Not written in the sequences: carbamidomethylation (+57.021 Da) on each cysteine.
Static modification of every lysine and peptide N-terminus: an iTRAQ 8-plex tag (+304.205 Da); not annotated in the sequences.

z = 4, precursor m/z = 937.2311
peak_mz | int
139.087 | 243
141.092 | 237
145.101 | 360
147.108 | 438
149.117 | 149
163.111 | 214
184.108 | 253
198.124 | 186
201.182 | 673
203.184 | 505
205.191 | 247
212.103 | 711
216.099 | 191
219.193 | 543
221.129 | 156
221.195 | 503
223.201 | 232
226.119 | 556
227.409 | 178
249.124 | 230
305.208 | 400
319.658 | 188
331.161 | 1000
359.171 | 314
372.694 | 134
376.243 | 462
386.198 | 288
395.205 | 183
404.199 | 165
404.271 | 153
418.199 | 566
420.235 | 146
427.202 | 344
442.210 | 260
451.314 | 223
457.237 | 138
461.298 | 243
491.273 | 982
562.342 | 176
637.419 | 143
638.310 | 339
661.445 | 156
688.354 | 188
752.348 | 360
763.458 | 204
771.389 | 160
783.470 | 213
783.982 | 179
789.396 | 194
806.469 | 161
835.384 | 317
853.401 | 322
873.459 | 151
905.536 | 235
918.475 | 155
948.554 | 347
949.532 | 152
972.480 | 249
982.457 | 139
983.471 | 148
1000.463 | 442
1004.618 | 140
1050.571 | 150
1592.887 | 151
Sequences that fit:
#1 ADM(ox)NTFPNFTFEDPKFEVVEKPQS - 90%
Chemical formula: C149[13C]21H257N38[15N]3O51S; Theoretical neutral mass: 3744.9113 Da; Mass error: -4.3 ppm; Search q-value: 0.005
Peak annotations:
- 331.161: y3
- 763.458: y4
- 948.554: y11++
- 376.243: b1
- 491.273: b2
- 638.310: b3
- 752.348: b4
- 853.401: b5
- 1000.463: b6
- 216.099: y2-H2O
- 688.354: b4-CH4SO
- 789.396: b5-CH4SO
- 835.384: b5-H2O
- 982.457: b6-H2O
- 359.171: internal FPN
- 806.469: internal PKFE
- 905.536: internal PKFEV

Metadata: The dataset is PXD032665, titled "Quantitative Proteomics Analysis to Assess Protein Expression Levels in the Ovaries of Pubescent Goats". Organism(s): Capra hircus. Experimental condition: strain: Anhui white goat; material: ovary; itraq mix: prepubertal and pubertal ovaries. enzyme=trypsin. For these measurements the instrument was Q Exactive HF.